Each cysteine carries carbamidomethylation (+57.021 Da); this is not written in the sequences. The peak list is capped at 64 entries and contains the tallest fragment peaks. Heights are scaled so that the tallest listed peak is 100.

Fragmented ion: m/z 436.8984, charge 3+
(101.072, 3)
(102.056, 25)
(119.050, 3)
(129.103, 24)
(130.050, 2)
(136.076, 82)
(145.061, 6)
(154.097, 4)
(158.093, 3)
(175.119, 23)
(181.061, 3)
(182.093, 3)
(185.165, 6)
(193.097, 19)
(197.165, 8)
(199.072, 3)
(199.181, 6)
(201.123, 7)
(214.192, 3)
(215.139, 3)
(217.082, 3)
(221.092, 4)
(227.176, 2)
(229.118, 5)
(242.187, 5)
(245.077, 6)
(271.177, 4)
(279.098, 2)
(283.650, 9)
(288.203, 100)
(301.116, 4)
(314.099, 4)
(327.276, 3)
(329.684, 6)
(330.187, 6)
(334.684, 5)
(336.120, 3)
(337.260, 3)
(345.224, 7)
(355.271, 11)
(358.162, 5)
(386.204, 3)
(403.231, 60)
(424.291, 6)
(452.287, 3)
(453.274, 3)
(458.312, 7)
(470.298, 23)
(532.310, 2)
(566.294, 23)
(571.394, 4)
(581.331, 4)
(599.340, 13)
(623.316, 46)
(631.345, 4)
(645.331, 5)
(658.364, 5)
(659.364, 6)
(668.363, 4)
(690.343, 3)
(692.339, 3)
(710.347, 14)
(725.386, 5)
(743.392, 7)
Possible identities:
1) KIIDESGYDIR, very high
PTMs: none | Error: +0.9 ppm | Intensity explained: 81% | Backbone bonds with an ion: 9 of 10 | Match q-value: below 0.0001 | From protein: Ribulose-phosphate 3-epimerase (rpe, A0A6L9JNH3) | Residues: 163-173
Fragment annotation: y1 +R at 175.119 | y2 +I at 288.203 | y3 +D at 403.231 | y4 +Y at 566.294 | y4^2+ at 283.650 | y5 +G at 623.316 | y6 +S at 710.347 | b2 +KI at 242.187 | b3 +I at 355.271 | b4 +D at 470.298 | b5 +E at 599.340 | b7 +SG at 743.392 | y1-NH3 at 158.093 | y2-NH3 at 271.177 | y3-NH3 at 386.204 | y6-H2O at 692.339 | b3-H2O at 337.260 | b4-H2O at 452.287 | b4-NH3 at 453.274 | b5-H2O at 581.331 | b6-H2O at 668.363 | b6-H2O^2+ at 334.684 | b7-H2O at 725.386 | a2 at 214.192 | a3 at 327.276 | internal-SG at 145.061 | internal-GY-CO at 193.097 | internal-ES-H2O at 199.072 | internal-II-CO at 199.181 | internal-ID-CO at 201.123 | internal-ES at 217.082 | internal-GY at 221.092 | internal-II at 227.176 | internal-ID at 229.118 | internal-DE at 245.077 | internal-YD at 279.098 | internal-GYD at 336.120 | internal-IDE at 358.162 | imm(E) at 102.056 | imm(Y) at 136.076

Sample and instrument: The sample was obtained from Photorhabdus laumondii. The protease used was trypsin. Source instrument: Q Exactive.